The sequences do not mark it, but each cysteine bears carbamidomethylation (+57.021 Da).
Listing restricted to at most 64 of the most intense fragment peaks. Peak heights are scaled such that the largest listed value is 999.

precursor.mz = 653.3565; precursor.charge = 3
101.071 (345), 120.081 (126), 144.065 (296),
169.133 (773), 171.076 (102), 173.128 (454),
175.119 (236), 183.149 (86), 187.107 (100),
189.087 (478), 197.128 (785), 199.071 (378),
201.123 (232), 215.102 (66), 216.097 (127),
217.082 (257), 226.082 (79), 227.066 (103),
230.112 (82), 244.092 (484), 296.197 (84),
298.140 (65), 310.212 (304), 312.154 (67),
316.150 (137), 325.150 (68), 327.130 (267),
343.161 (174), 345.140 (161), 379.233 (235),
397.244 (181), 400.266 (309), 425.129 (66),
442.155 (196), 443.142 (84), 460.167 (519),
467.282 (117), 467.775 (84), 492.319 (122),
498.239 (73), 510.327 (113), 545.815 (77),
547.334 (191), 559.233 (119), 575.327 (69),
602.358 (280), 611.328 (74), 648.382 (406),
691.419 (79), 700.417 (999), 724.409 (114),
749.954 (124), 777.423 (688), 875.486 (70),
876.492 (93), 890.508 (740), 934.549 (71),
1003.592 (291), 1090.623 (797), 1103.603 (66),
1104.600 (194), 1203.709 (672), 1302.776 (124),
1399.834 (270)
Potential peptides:
1) DTQDVPVLSLLETFPKR, 0.99
Formula: C88H144N22O28
Theoretical neutral mass: 1957.0520 Da
Precursor error: -2.2 ppm
Share of listed intensity explained: 85%
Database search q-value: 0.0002
Ion assignments:
101.071 (345) <imm Q>, 120.081 (126) <imm F>, 144.065 (296) <?>,
169.133 (773) <internal VP-CO>, 171.076 (102) <?>, 173.128 (454) <internal LS-CO>,
175.119 (236) <y1+>, 183.149 (86) <?>, 187.107 (100) <internal DV-CO>,
189.087 (478) <a2+>, 197.128 (785) <internal VP>, 199.071 (378) <b2-H2O+>,
201.123 (232) <internal LS>, 215.102 (66) <internal DV>, 216.097 (127) <internal QD-CO>,
217.082 (257) <b2+>, 226.082 (79) <?>, 227.066 (103) <?>,
230.112 (82) <internal TQ>, 244.092 (484) <internal QD>, 296.197 (84) <internal VPV>,
298.140 (65) <?>, 310.212 (304) <internal PVL>, 312.154 (67) <internal DVP>,
316.150 (137) <?>, 325.150 (68) <?>, 327.130 (267) <b3-H2O+>,
343.161 (174) <internal QDV>, 345.140 (161) <b3+>, 379.233 (235) <?>,
397.244 (181) <internal PVLS>, 400.266 (309) <y3+>, 425.129 (66) <?>,
442.155 (196) <b4-H2O+>, 443.142 (84) <b4-NH3+>, 460.167 (519) <b4+>,
467.282 (117) <?>, 467.775 (84) <?>, 492.319 (122) <?>,
498.239 (73) <?>, 510.327 (113) <internal PVLSL>, 545.815 (77) <y9++>,
547.334 (191) <y4+>, 559.233 (119) <b5+>, 575.327 (69) <?>,
602.358 (280) <y10++>, 611.328 (74) <?>, 648.382 (406) <y5+>,
691.419 (79) <y12-H2O++>, 700.417 (999) <y12++>, 724.409 (114) <?>,
749.954 (124) <y13++>, 777.423 (688) <y6+>, 875.486 (70) <?>,
876.492 (93) <?>, 890.508 (740) <y7+>, 934.549 (71) <?>,
1003.592 (291) <y8+>, 1090.623 (797) <y9+>, 1103.603 (66) <?>,
1104.600 (194) <?>, 1203.709 (672) <y10+>, 1302.776 (124) <y11+>,
1399.834 (270) <y12+>

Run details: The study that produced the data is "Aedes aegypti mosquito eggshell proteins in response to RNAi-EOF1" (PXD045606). Sample origin: Aedes aegypti aegypti. Conditions of this sample: material: eggshell from mature ovarian follicles; extract: 6 M guanidine hydrochloride extraction, gel band; time: 4 days after blood meal. Protein cleavage by trypsin. Which instrument? Q Exactive Plus.